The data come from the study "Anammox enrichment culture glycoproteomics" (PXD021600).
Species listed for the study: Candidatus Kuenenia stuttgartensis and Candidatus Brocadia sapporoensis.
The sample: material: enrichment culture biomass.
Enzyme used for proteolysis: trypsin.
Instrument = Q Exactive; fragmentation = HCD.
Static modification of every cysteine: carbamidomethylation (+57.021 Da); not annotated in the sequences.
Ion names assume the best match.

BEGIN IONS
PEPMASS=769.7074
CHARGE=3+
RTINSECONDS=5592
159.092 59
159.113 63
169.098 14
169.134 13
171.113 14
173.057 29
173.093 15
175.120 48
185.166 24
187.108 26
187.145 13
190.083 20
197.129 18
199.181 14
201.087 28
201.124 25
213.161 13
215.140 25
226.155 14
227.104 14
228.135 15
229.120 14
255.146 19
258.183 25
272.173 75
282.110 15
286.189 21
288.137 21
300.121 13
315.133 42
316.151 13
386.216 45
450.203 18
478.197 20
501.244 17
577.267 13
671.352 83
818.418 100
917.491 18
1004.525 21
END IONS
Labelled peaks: 175.120: y1 +R, 272.173: y2 +P, 386.216: y3 +N, 501.244: y4 +D, 671.352: y6 +GL, 818.418: y7 +F, 917.491: y8 +V, 1004.525: y9 +S, 201.087: b2 +AE, 315.133: b3 +N, 478.197: b4 +Y, 577.267: b5 +V, 255.146: y2-NH3, 173.093: a2, 450.203: a4, 159.113: internal SV-CO, 169.098: internal SV-H2O, 171.113: internal VA, 187.108: internal SV, 201.124: internal LS, 229.120: internal DL, 282.110: internal PSD-H2O, 300.121: internal PSD, 316.151: internal SDL
Sequence: AENYVAENPSDLSVFGLDNPR
Match probability: 99%
Modifications: none
Molecular formula: C100H151N27O36
Error: +8.2 ppm
Matched intensity: 69%
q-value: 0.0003
Neutral mass: 2306.100 Da
Residues whose order the peaks leave open: A1-E2, A6-L12, G16-L17